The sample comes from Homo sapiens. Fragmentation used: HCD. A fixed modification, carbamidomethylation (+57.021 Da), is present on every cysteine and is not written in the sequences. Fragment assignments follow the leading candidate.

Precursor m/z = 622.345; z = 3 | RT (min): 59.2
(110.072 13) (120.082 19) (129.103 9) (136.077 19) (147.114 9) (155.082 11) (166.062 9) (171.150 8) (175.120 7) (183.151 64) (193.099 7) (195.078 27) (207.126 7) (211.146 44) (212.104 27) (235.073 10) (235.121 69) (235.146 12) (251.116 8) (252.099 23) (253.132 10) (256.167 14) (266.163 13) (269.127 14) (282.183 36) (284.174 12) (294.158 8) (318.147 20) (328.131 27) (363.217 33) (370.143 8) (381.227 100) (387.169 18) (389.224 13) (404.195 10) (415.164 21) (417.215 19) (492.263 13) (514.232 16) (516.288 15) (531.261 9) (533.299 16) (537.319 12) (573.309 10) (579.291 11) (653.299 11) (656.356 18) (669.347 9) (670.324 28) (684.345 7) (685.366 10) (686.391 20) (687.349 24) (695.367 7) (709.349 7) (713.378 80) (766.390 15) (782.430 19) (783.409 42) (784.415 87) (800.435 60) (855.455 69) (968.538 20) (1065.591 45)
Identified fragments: 147.114 -> y1 +K | 284.174 -> y2 +H | 381.227 -> y3 +P | 656.356 -> y5 +FQ | 713.378 -> y6 +G | 784.415 -> y7 +A | 855.455 -> y8 +A | 968.538 -> y9 +L | 1065.591 -> y10 +P | 533.299 -> y10++ | 212.104 -> b2 +NP | 269.127 -> b3 +G | 531.261 -> b5 +YV | 687.349 -> b7 +VG | 800.435 -> b8 +L | 129.103 -> y1-H2O | 266.163 -> y2-H2O | 363.217 -> y3-H2O | 492.263 -> y4-NH3 | 195.078 -> b2-NH3 | 251.116 -> b3-H2O | 252.099 -> b3-NH3 | 415.164 -> b4-NH3 | 514.232 -> b5-NH3 | 669.347 -> b7-H2O | 670.324 -> b7-NH3 | 782.430 -> b8-H2O | 783.409 -> b8-NH3 | 155.082 -> int PG | 183.151 -> int LP-CO | 207.126 -> int PH-CO | 211.146 -> int LP | 235.121 -> int PH | 256.167 -> int VVG | 282.183 -> int PLA | 318.147 -> int PGY | 404.195 -> int AGFQ | 417.215 -> int PGYV | 516.288 -> int PGYVV | 573.309 -> int PGYVVG | 110.072 -> imm(H) | 120.082 -> imm(F) | 136.077 -> imm(Y)
Possible peptides:
* NPGYVVGLPLAAGFQPHK | 0.99
Calculated mass: 1863.9996 Da; Explained intensity: 84%; Bond coverage: 13 of 17; Observed mass: 1864.013 Da; Order taken from the database: N1-P2, Y4-V5, V6-G7, F14-Q15